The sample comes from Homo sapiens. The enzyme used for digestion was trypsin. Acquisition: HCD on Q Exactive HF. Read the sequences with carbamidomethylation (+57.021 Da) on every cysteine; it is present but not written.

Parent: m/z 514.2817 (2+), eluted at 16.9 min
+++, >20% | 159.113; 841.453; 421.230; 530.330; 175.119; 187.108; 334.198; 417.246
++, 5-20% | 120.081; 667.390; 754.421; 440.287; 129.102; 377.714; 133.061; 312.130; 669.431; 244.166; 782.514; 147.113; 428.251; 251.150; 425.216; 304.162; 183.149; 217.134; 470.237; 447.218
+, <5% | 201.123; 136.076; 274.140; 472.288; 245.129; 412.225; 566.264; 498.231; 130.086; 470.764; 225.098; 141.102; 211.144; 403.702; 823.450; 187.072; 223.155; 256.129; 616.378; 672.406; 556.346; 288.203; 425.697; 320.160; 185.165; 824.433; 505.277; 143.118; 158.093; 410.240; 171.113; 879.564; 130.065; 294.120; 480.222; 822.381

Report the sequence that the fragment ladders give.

With a charge of 2+, the precursor at m/z 514.2817 amounts to 1026.549 Da as a neutral molecule.

From the C-terminus, the y series, with water plus one proton (19.018) as its origin:
y1 175.119: +156.101 = R
y2 304.162: +129.043 = E
y3 417.246: +113.084 = L/I
y4 530.330: +113.084 = L/I
y5 667.390: +137.060 = H
y6 754.421: +87.031 = S
y7 841.453: +87.032 = S
Intact peptide (MH+) less the final y ion: 186.10 = a gap (could be S + V, in either order)

b series, read from the N-terminus, starting from a proton (1.007):
b2 187.108: +186.101 = a gap (could be S + V, in either order)
b3 274.140: +87.032 = S
b5 498.231: +224.091 = a gap (could be H + S, in either order)

Together the steps give [gap 186.101]SSHLLER, with each open stretch written as its mass. L = Leu or Ile.

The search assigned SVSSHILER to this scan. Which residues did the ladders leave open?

186.101: SV, 186.100 by calculation
The peptide's calculated mass is 1026.546 Da.

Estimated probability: 0.99
Ion assignments: 158.093 is y1-NH3, 159.113 is a2, 175.119 is y1, 187.108 is b2, 223.155 is int(HI-CO), 225.098 is int(SH), 251.150 is int(HI), 256.129 is b3-H2O, 274.140 is b3, 294.120 is int(SSH-H2O), 304.162 is y2, 312.130 is int(SSH), 334.198 is y5²⁺, 377.714 is y6²⁺, 412.225 is y7-H2O²⁺, 417.246 is y3, 421.230 is y7²⁺, 425.216 is int(SSHI), 470.237 is a5, 470.764 is y8²⁺, 480.222 is b5-H2O, 498.231 is b5, 505.277 is parent-H2O²⁺, 530.330 is y4, 667.390 is y5, 754.421 is y6, 823.450 is y7-H2O, 824.433 is y7-NH3, 841.453 is y7